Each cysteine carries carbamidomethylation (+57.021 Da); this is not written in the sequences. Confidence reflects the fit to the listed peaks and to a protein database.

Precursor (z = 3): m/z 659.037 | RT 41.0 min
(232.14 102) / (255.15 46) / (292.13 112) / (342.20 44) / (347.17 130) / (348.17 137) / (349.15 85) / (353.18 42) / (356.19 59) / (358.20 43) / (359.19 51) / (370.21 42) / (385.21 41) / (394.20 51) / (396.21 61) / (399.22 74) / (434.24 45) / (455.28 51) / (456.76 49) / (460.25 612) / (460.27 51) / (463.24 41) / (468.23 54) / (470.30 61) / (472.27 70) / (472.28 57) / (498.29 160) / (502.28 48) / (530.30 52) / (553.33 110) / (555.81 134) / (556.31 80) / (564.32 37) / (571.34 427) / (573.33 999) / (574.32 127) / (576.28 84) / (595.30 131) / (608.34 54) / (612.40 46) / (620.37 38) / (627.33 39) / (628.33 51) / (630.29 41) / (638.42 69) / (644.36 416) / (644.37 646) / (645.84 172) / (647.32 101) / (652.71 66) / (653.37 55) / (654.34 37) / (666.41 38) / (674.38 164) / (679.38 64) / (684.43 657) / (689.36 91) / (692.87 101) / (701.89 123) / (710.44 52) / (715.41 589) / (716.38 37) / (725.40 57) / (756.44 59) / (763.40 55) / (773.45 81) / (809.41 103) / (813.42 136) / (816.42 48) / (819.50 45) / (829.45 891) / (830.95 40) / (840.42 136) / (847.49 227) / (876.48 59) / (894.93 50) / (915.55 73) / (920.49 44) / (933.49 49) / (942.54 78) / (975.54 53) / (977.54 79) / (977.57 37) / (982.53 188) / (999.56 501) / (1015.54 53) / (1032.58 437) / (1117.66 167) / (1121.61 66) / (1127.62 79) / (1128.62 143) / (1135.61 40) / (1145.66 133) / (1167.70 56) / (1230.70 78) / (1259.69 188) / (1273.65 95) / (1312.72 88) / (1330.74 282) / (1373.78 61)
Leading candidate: TKELVIYQGLNAALLDGR as its M+1 isotope (90%)
PTMs: none; Share of listed intensity explained: 67%; Bond coverage: 14 of 17; Measured neutral mass: 1974.089 Da (M+1 peak)
Identified fragments:
* 232.14 = y2
* 292.13 = internal YQ
* 342.20 = internal ELV
* 347.17 = y3
* 356.19 = internal GLNA
* 358.20 = y7^2
* 359.19 = b3
* 370.21 = internal LNAA
* 399.22 = internal LLDG
* 460.25 = y4
* 470.30 = internal KELV
* 472.27 = b4
* 553.33 = b5-H2O
* 556.31 = y5-NH3
* 564.32 = y11^2
* 571.34 = b5
* 573.33 = y5
* 644.37 = y6
* 645.84 = y12^2
* 652.71 = p-H2O^3
* 666.41 = b6-H2O
* 684.43 = b6
* 692.87 = b13-NH3^2
* 715.41 = y7
* 819.50 = a7
* 829.45 = y8
* 847.49 = b7
* 942.54 = y9
* 975.54 = b8
* 982.53 = y10-NH3
* 999.56 = y10
* 1015.54 = b9-NH3
* 1032.58 = b9
* 1117.66 = a10
* 1127.62 = y11
* 1128.62 = b10-NH3
* 1145.66 = b10
* 1259.69 = b11
* 1273.65 = y12-NH3
* 1312.72 = b12-H2O
* 1330.74 = b12

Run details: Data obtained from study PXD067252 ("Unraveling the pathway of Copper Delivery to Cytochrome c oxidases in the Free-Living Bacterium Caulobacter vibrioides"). The biological material was derived from Caulobacter vibrioides NA1000. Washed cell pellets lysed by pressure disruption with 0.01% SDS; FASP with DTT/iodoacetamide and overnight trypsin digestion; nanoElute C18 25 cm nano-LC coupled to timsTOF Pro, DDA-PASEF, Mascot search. Digestion: trypsin. MS used: timsTOF Pro.